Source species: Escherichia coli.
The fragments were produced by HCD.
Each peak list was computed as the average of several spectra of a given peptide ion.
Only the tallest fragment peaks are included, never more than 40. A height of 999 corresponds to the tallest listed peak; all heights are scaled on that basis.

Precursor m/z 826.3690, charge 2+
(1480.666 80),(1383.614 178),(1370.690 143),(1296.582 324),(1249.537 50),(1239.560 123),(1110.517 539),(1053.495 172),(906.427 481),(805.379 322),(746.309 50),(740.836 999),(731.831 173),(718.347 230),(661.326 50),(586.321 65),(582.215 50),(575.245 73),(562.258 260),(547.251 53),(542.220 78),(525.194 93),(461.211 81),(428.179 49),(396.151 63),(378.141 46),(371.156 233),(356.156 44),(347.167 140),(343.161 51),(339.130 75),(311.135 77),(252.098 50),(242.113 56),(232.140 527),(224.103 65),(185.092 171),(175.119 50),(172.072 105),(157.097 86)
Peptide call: GNPSGEGFTSGVTNN(+0.98)GR (0.99)
Mods: deamidation on N15
Formula: C66H102N22O28
Theoretical neutral mass: 1650.7234 Da
Explained intensity: 93%
Cleavages seen: 15 of 16
Organism: Escherichia coli
Stretches of unproven order: G1-N2
Annotation:
157.097,int(GV)
172.072,b(2)
175.119,y(1)
185.092,int(PS)
224.103,int(PSG-H2O)
232.140,y(2)
242.113,int(PSG)
252.098,b(3)-NH3
339.130,b(4)-NH3
347.167,y(3)
356.156,b(4)
371.156,int(PSGE)
396.151,b(5)-NH3
428.179,int(PSGEG)
461.211,y(4)
525.194,b(6)-NH3
542.220,b(6)
547.251,y(11)-NH3++
562.258,y(5)
575.245,int(PSGEGF)
582.215,b(7)-NH3
661.326,y(6)
718.347,y(7)
731.831,y(15)-H2O++
740.836,y(15)++
746.309,b(8)
805.379,y(8)
906.427,y(9)
1053.495,y(10)
1110.517,y(11)
1239.560,y(12)
1296.582,y(13)
1383.614,y(14)
1480.666,y(15)